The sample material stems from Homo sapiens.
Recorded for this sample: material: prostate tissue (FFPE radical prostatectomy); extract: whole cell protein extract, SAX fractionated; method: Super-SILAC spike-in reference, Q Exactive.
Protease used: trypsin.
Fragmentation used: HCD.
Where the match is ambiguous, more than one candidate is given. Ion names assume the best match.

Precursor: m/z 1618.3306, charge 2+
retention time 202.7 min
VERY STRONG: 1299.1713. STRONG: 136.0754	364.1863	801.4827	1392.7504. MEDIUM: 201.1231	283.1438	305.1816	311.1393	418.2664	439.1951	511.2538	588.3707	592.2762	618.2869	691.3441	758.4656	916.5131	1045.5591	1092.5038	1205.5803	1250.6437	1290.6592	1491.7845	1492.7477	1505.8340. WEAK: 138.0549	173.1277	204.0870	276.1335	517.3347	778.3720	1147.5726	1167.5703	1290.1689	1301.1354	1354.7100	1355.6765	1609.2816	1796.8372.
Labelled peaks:
305.1816	y(3) +TGK
418.2664	y(4) +L
517.3347	y(5) +V
588.3707	y(6) +A
801.4827	y(9) +GGV
916.5131	y(10) +N[Deamidated]
1045.5591	y(11) +E
1392.7504	y(14) +PHI
1505.8340	y(15) +L
1250.6437	y(24)^2
1299.1713	y(25)^2 +P
201.1231	b(2) +SI
364.1863	b(3) +Y
511.2538	b(4) +F
1290.1689	y(25)-H2O^2
1290.6592	y(25)-NH3^2
173.1277	a(2)
276.1335	FQ internal
283.1438	YF-CO internal
311.1393	YF internal
439.1951	YFQ internal
592.2762	PPSFY internal
691.3441	PPSFYV internal
136.0754	Y immonium
Match: SIYFQPPSFYVSAQDLPHIEN[Deamidated]GGVAVLTGK [probable, 90%]
Mods: deamidation on N21
Molecular formula: C150H223N35O45
Source protein: Apoptosis-inducing factor 1, mitochondrial (AIFM1, O95831)
Protein's organism: Homo sapiens
Neutral mass: 3234.647 Da